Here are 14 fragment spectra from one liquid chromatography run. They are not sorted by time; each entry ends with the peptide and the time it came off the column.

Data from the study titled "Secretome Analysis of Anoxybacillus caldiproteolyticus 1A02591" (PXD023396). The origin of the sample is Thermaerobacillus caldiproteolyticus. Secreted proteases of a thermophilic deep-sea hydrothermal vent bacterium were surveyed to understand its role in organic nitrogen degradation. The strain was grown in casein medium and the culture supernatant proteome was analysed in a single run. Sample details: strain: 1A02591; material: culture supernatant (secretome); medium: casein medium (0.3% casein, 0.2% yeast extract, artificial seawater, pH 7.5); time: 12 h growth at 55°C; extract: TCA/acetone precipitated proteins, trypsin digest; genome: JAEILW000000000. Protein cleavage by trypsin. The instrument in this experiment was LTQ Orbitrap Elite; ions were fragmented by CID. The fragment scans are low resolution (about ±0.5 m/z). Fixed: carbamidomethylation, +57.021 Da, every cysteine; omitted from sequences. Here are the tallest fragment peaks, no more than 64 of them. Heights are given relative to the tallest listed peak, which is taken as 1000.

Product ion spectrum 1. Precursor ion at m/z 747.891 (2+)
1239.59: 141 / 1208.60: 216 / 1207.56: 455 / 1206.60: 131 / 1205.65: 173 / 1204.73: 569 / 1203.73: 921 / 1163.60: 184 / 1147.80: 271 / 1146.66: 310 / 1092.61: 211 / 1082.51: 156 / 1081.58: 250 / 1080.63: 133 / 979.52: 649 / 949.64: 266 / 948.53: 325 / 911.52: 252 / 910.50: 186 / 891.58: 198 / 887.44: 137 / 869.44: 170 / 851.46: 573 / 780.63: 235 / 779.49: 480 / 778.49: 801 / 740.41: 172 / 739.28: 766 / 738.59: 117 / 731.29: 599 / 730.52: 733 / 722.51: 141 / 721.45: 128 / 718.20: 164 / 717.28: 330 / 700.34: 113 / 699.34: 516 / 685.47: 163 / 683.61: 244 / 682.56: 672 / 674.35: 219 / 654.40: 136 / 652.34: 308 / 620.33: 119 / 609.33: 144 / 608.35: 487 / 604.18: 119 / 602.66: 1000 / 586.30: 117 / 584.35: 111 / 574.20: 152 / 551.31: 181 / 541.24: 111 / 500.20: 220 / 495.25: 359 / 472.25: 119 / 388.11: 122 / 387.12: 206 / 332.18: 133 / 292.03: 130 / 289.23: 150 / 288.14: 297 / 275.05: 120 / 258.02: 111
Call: MCGPTGIGILYGKK
P(correct): 0.99
Marked peaks: 275.05 y2 or b2-NH3, 292.03 b2, 332.18 y3, 495.25 y4, 602.66 y12²⁺, 604.18 b6, 608.35 y5, 609.33 y5 M+1, 682.56 y13²⁺, 717.28 b7, 718.20 b7 M+1, 721.45 y6, 739.28 precursor-H2O²⁺, 778.49 y7, 779.49 y7 M+1, 869.44 b9-H2O, 887.44 b9, 891.58 y8, 948.53 y9, 1146.66 y11, 1147.80 y11 M+1, 1163.60 b11, 1203.73 y12, 1204.73 y12 M+1
Recorded at 72.5 min

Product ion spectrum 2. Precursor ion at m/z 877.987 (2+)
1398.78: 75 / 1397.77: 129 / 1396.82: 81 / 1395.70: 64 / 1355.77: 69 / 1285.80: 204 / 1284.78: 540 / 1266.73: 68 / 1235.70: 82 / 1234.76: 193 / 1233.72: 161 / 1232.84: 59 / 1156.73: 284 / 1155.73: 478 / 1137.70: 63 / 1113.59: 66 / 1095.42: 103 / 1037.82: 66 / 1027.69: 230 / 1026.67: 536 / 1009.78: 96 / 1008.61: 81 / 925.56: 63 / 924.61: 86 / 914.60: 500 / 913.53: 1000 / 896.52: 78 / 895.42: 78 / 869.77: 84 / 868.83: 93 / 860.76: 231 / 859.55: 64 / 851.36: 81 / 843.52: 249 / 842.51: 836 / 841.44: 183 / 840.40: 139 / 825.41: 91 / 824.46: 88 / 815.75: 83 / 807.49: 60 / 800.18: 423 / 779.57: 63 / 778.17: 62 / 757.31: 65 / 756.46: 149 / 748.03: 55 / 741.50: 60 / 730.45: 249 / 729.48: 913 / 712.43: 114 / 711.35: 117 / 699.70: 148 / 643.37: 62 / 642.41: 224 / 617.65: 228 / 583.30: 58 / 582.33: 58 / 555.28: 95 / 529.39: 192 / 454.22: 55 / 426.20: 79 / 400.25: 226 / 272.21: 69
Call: GVSNLEELALSLEKPR
P(correct): 0.99
Marked peaks: 272.21 y2, 400.25 y3, 454.22 b5-NH3, 529.39 y4, 582.33 b6-H2O, 583.30 b6-NH3, 642.41 y5, 643.37 y5 M+1, 699.70 y12²⁺, 711.35 b7-H2O, 729.48 y6, 730.45 y6 M+1, 756.46 y13²⁺, 800.18 y14²⁺, 824.46 b8-H2O, 825.41 b8-NH3, 842.51 b8 or y7, 868.83 precursor-H2O²⁺, 895.42 b9-H2O, 913.53 y8 or b9, 1008.61 b10-H2O, 1026.67 y9, 1027.69 y9 M+1, 1113.59 b11, 1137.70 y10-H2O, 1155.73 y10, 1156.73 y10 M+1, 1266.73 y11-H2O, 1284.78 y11, 1285.80 y11 M+1, 1355.77 b13, 1397.77 y12, 1398.78 y12 M+1
Recorded at 86.4 min

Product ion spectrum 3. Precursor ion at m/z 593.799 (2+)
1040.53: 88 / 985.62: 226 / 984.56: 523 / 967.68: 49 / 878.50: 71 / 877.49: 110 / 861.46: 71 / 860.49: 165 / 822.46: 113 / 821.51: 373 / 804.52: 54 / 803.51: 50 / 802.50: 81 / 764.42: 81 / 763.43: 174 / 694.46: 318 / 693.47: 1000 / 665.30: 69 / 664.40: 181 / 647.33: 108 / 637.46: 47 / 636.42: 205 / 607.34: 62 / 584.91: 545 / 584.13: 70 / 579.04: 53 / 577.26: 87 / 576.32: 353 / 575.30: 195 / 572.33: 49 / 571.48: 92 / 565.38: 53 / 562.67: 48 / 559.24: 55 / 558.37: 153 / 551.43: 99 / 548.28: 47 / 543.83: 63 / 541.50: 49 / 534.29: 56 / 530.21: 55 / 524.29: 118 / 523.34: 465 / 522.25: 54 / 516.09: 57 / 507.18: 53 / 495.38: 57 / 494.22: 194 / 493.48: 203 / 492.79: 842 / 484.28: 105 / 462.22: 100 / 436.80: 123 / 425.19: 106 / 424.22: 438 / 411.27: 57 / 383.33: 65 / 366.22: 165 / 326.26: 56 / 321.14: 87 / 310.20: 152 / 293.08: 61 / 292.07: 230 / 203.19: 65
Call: AMYQGIVNYK
P(correct): 0.99
Marked peaks: 203.19 b2, 310.20 y2, 366.22 b3, 411.27 y7²⁺, 424.22 y3, 425.19 y3 M+1, 492.79 y8²⁺, 494.22 b4, 495.38 b4 M+1, 523.34 y4, 524.29 y4 M+1, 534.29 b5-NH3, 558.37 y9²⁺, 584.91 precursor-H2O²⁺, 636.42 y5, 637.46 y5 M+1, 647.33 b6-NH3, 664.40 b6, 665.30 b6 M+1, 693.47 y6, 694.46 y6 M+1, 763.43 b7, 764.42 b7 M+1, 804.52 y7-NH3, 821.51 y7, 822.46 y7 M+1, 860.49 b8-NH3, 861.46 b8-NH3 M+1, 877.49 b8, 878.50 b8 M+1, 984.56 y8, 985.62 y8 M+1, 1040.53 b9
Recorded at 61.8 min

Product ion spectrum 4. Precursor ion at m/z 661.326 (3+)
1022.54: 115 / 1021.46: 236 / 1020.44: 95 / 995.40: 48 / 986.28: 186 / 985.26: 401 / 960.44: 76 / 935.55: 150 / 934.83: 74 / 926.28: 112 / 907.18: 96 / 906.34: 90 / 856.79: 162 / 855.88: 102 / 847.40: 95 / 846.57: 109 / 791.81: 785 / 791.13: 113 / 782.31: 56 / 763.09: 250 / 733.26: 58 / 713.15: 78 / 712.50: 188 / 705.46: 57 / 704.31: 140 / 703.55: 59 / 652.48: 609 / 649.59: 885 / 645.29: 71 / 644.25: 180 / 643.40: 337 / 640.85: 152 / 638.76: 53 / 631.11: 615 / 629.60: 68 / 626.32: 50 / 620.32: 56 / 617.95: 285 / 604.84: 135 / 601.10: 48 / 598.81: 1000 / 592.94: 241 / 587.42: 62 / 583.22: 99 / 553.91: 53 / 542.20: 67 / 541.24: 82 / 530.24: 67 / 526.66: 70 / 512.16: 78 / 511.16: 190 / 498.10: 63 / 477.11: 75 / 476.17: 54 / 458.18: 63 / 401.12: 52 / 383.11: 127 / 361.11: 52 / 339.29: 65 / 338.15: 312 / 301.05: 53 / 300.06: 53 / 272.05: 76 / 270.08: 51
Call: IGTEGTYPPFTFHDKSGK
P(correct): 0.99
Marked peaks: 272.05 b3, 458.18 b5, 541.24 b6-H2O, 583.22 b11²⁺, 604.84 y16³⁺, 631.11 y11²⁺, 704.31 b7-H2O, 705.46 b7-H2O M+1, 712.50 y12²⁺, 763.09 y13²⁺, 791.81 y14²⁺, 846.57 b15²⁺, 855.88 y15²⁺, 906.34 y16²⁺
Recorded at 63.0 min

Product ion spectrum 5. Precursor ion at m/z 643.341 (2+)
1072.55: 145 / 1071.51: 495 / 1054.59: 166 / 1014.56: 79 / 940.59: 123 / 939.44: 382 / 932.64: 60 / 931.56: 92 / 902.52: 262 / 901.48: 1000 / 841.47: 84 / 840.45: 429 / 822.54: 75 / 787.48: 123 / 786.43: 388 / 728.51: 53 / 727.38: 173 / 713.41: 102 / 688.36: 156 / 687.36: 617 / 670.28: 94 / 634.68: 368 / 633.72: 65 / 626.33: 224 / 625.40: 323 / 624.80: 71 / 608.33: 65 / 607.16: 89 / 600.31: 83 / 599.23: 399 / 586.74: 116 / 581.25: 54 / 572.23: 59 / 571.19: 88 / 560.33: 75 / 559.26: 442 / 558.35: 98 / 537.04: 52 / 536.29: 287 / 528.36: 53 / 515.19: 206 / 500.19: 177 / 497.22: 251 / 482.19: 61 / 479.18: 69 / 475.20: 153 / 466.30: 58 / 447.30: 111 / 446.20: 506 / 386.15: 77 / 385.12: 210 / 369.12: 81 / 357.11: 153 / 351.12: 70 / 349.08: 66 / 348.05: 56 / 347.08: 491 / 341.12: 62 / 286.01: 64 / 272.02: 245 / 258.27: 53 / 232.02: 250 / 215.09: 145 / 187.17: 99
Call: DVGLDVQLVDGR
P(correct): 0.99
Marked peaks: 187.17 a2, 215.09 b2, 232.02 y2, 272.02 b3, 347.08 y3, 357.11 a4, 385.12 b4, 386.15 b4 M+1, 446.20 y4, 447.30 y4 M+1, 482.19 b5-H2O, 500.19 b5, 536.29 y10²⁺, 559.26 y5, 560.33 y5 M+1, 581.25 b6-H2O, 599.23 b6, 600.31 b6 M+1, 634.68 precursor-H2O²⁺, 670.28 y6-NH3, 687.36 y6, 688.36 y6 M+1, 727.38 b7, 728.51 b7 M+1, 786.43 y7, 787.48 y7 M+1, 840.45 b8, 841.47 b8 M+1, 901.48 y8, 902.52 y8 M+1, 939.44 b9, 940.59 b9 M+1, 1014.56 y9, 1054.59 b10 or y10-NH3, 1071.51 y10, 1072.55 y10 M+1
Recorded at 83.3 min

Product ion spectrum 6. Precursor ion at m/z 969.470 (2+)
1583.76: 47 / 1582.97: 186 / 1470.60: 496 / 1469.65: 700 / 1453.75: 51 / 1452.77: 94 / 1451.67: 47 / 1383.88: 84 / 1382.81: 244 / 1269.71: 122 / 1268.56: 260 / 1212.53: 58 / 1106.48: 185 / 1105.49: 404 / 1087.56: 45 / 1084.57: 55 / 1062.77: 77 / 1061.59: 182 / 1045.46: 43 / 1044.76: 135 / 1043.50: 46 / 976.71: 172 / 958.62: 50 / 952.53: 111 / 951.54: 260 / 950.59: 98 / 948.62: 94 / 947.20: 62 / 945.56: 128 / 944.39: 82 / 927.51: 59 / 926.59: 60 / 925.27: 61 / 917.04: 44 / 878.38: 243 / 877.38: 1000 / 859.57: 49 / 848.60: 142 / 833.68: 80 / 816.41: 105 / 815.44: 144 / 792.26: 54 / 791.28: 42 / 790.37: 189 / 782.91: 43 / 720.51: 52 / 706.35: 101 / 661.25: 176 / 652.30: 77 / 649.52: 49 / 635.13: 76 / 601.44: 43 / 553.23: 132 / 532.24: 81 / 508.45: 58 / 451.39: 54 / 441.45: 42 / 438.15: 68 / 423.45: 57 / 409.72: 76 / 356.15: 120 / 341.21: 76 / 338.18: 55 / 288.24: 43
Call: ELLISNYEVSEEEDLR
P(correct): 0.99
Marked peaks: 288.24 y2, 338.18 b3-H2O, 356.15 b3, 441.45 a4, 451.39 b4-H2O, 532.24 y4, 553.23 y9²⁺, 652.30 b6-H2O, 661.25 y5, 782.91 y13-H2O²⁺, 790.37 y6, 791.28 y6 M+1, 815.44 b7-H2O, 848.60 y14²⁺, 877.38 y7, 878.38 y7 M+1, 944.39 b8-H2O, 945.56 b8-NH3, 1043.50 b9-H2O, 1061.59 b9, 1062.77 b9 M+1, 1087.56 y9-H2O, 1105.49 y9, 1106.48 y9 M+1, 1268.56 y10, 1269.71 y10 M+1, 1382.81 y11, 1383.88 y11 M+1, 1451.67 y12-H2O, 1469.65 y12, 1470.60 y12 M+1
Recorded at 84.0 min

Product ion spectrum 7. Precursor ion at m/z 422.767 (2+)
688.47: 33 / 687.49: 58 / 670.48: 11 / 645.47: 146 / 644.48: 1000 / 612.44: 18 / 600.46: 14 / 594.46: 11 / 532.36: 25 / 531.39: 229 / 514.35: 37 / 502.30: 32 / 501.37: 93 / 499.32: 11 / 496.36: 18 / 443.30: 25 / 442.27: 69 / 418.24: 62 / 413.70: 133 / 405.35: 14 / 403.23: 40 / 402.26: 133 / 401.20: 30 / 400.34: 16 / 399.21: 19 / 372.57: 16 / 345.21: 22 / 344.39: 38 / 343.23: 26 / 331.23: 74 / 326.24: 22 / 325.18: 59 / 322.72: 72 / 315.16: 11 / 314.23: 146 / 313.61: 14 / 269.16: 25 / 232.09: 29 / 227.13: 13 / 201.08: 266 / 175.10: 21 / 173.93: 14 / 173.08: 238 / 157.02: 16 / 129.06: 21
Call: TVILSGVR
P(correct): 0.99
Marked peaks: 173.08 a2, 175.10 y1, 201.08 b2, 314.23 b3, 322.72 y6²⁺, 331.23 y3, 401.20 y4-NH3, 413.70 precursor-H2O²⁺, 418.24 y4, 531.39 y5, 532.36 y5 M+1, 644.48 y6, 645.47 y6 M+1, 670.48 b7
Recorded at 53.9 min

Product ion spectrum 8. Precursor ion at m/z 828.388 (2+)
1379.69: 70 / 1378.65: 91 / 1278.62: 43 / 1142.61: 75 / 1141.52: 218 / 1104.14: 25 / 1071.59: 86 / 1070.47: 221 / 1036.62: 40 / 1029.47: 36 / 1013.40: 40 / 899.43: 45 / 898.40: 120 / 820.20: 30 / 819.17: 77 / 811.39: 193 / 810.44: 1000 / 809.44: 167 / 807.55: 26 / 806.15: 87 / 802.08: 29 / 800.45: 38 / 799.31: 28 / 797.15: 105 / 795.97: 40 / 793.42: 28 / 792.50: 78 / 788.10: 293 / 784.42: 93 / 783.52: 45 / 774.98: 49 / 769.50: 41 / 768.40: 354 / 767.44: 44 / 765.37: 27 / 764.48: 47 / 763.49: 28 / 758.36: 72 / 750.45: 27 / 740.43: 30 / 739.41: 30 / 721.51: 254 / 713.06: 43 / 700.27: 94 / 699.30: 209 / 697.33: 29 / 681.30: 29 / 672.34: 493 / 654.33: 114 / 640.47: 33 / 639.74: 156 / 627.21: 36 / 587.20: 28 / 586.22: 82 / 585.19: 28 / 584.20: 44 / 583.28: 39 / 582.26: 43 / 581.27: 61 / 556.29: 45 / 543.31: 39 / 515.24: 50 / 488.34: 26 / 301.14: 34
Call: TIYHAGDTGLFSDMK
P(correct): 0.99
Marked peaks: 515.24 b4, 586.22 b5, 587.20 b5 M+1, 627.21 y5, 639.74 y12²⁺, 721.51 y13²⁺, 758.36 b7, 898.40 y8, 899.43 y8 M+1, 1013.40 y9, 1029.47 b10, 1070.47 y10, 1071.59 y10 M+1, 1141.52 y11, 1142.61 y11 M+1, 1278.62 y12, 1378.65 b13, 1379.69 b13 M+1
Recorded at 70.7 min

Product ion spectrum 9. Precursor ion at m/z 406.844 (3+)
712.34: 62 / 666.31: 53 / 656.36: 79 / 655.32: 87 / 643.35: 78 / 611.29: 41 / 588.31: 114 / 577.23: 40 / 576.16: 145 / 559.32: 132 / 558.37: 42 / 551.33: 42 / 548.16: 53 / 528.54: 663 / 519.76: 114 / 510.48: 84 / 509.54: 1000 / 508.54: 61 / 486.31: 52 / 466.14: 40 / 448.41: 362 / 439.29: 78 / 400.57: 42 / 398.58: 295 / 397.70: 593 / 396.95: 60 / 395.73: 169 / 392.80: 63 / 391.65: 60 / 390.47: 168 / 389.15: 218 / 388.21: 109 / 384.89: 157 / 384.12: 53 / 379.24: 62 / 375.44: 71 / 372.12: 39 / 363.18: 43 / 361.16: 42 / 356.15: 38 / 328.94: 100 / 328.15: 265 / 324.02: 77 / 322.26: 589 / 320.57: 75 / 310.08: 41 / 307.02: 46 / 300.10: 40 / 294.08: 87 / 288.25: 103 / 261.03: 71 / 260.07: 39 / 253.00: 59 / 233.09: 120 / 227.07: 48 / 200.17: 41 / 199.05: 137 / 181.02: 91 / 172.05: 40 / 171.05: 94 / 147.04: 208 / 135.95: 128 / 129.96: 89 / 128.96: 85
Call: YCDHPEELR
P(correct): 0.98
Marked peaks: 288.25 y2, 322.26 y5²⁺, 324.02 b2, 328.15 b5-H2O²⁺, 448.41 y7²⁺, 466.14 b7²⁺, 528.54 y8²⁺, 576.16 b4, 577.23 b4 M+1, 643.35 y5
Recorded at 28.5 min

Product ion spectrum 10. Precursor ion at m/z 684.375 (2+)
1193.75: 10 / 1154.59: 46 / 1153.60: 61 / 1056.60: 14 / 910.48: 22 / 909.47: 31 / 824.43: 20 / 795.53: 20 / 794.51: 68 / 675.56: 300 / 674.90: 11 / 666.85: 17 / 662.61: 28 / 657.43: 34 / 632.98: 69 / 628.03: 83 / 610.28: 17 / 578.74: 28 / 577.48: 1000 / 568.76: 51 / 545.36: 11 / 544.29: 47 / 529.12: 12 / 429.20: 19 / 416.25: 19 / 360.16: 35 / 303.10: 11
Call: ITPFDHIQLQR
P(correct): 0.99
Marked peaks: 303.10 y2, 416.25 y3, 544.29 y4, 545.36 y4 M+1, 577.48 y9²⁺, 628.03 y10²⁺, 657.43 y5, 675.56 precursor-H2O²⁺, 794.51 y6, 795.53 y6 M+1, 824.43 b7, 909.47 y7, 910.48 y7 M+1, 1153.60 y9, 1154.59 y9 M+1
Recorded at 78.2 min

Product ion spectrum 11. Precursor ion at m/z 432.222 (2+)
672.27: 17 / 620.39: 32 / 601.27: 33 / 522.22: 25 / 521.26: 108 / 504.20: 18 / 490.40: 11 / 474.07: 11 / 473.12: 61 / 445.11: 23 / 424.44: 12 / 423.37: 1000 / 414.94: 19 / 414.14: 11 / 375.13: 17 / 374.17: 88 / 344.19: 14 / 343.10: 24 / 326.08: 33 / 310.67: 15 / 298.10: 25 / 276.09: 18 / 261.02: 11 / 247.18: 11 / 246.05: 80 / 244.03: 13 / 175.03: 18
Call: QDVFQAR
P(correct): 0.99
Marked peaks: 246.05 y2, 326.08 b3-NH3, 343.10 b3, 374.17 y3, 375.13 y3 M+1, 423.37 precursor-H2O²⁺, 473.12 b4-NH3, 474.07 b4-NH3 M+1, 521.26 y4, 522.22 y4 M+1, 601.27 b5-NH3, 620.39 y5
Recorded at 36.9 min

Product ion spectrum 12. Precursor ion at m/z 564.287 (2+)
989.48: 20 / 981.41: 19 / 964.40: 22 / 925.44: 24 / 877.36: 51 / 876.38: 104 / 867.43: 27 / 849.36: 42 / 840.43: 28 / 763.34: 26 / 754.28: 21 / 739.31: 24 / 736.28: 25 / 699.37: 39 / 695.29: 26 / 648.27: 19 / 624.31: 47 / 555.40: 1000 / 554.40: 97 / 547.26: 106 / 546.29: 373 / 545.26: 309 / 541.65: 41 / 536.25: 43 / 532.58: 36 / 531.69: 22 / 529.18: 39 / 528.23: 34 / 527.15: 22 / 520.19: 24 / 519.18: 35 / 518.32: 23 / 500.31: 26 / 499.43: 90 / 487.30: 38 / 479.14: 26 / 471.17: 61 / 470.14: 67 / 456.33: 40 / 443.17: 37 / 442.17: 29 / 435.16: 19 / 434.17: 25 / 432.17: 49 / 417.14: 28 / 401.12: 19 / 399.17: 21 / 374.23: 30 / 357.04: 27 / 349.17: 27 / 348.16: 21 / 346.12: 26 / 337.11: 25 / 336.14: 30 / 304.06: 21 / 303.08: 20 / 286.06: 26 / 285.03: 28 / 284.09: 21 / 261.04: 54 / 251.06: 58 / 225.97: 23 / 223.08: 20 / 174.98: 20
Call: ESATDHLLNK
P(correct): 0.99
Marked peaks: 261.04 y2, 374.23 y3, 487.30 y4, 499.43 y9²⁺, 555.40 precursor-H2O²⁺, 624.31 y5, 736.28 b7-H2O, 739.31 y6, 754.28 b7, 840.43 y7, 849.36 b8-H2O, 867.43 b8, 964.40 b9-NH3
Recorded at 33.9 min

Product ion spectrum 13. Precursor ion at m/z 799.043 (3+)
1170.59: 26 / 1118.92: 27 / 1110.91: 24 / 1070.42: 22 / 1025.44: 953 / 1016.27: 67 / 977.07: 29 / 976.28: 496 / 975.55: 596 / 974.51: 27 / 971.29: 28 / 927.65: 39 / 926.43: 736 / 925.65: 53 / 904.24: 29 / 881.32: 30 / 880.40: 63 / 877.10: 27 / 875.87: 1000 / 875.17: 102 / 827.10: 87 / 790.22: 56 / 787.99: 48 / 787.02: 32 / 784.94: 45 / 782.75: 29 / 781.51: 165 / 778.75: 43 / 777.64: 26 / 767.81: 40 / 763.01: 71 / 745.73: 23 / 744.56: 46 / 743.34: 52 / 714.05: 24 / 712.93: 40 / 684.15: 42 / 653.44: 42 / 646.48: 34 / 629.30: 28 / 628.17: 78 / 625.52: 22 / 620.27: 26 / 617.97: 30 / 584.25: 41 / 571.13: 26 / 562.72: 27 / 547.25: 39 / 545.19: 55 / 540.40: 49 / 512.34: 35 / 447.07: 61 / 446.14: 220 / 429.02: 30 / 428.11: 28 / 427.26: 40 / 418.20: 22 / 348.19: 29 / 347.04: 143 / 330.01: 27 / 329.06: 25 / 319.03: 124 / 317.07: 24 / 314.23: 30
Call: CWVVTPEVGEDKDHPTLCPR
P(correct): 0.99
Marked peaks: 319.03 a2, 329.06 b2-H2O, 347.04 b2, 418.20 a3, 446.14 b3, 447.07 b3 M+1, 712.93 y12²⁺, 827.10 y14²⁺ or b14²⁺, 875.17 b15²⁺ or y15²⁺, 880.40 y7, 881.32 y7 M+1, 975.55 y17²⁺, 1025.44 y18²⁺
Recorded at 71.0 min

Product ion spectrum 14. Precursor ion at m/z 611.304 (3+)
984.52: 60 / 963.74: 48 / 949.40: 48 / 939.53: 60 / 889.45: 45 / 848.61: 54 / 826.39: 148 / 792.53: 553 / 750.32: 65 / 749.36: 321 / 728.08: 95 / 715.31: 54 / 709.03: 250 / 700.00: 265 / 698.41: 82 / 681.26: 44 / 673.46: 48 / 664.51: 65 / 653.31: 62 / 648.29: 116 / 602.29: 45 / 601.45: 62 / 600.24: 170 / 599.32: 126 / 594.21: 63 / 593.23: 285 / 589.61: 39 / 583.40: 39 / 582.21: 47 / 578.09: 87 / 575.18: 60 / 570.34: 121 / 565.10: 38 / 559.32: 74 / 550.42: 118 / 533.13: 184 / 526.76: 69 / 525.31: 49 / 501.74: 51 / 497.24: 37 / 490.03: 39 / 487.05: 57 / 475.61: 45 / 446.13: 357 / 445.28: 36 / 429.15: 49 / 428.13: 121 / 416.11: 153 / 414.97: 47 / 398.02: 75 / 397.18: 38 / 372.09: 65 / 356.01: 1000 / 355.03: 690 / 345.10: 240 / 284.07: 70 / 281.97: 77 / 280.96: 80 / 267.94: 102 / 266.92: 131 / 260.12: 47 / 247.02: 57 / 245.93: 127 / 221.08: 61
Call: GGDSVALDPATVTDGESLK
P(correct): 0.99
Marked peaks: 260.12 y2, 416.11 b5, 533.13 y5 or b12-H2O²⁺, 550.42 y11-H2O²⁺, 559.32 y11²⁺, 582.21 b7-H2O, 593.23 b13²⁺, 600.24 b7, 648.29 y6, 673.46 y13²⁺, 700.00 y14-H2O²⁺, 709.03 y14²⁺, 715.31 b8, 749.36 y7, 750.32 y7 M+1, 949.40 y9, 984.52 b11
Recorded at 76.2 min